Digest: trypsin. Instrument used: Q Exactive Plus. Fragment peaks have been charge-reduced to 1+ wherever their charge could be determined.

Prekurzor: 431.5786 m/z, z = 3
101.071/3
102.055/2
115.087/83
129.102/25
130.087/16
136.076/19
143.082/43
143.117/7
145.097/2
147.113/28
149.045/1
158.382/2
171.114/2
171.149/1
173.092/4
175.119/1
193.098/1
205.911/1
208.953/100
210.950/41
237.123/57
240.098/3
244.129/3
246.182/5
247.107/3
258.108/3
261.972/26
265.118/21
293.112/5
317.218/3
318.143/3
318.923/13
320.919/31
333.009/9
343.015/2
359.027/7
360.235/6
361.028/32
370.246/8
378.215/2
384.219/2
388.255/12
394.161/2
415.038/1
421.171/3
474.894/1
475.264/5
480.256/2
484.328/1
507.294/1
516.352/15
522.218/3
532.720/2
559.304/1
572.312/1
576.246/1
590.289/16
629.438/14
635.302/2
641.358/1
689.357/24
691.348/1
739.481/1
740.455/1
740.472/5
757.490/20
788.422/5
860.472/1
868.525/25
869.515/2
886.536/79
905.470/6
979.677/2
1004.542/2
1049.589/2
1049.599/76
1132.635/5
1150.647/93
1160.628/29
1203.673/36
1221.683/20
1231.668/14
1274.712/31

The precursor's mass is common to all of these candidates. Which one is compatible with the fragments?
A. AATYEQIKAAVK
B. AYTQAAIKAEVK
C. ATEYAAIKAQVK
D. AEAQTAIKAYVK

A, namely AATYEQIKAAVK. Per candidate, the matched b and y ions number 14 for A, 3 for B, 5 for C and 3 for D.

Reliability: 0.99
Fragment ions: y1 147.113 | y2 246.182 | y3 317.218 | y4 388.255 | y5 516.352 | y6 629.438 | y7 757.490 | y8 886.536 | y9 1049.599 | y10 1150.647 | y10+++ 384.219 | y11 1221.683 | b2 143.082 | b3 244.129 | b8 905.470 | y1-H2O 129.102 | y1-NH3 130.087 | y4-H2O 370.246 | y7-NH3 740.472 | y8-H2O 868.525 | y8-NH3 869.515 | y10-H2O 1132.635 | y11-H2O 1203.673 | a2 115.087 | int. AV-CO 143.117 | int. AT-CO 145.097 | int. AV 171.114 | int. AT 173.092 | int. TY-CO 237.123 | int. EQ-H2O 240.098 | int. TY-H2O 247.107 | int. EQ 258.108 | int. TY 265.118 | int. YE 293.112 | int. TYE 394.161 | int. YEQ 421.171 | int. TYEQ 522.218 | Imm-Q 101.071 | Imm-E 102.055 | Imm-Y 136.076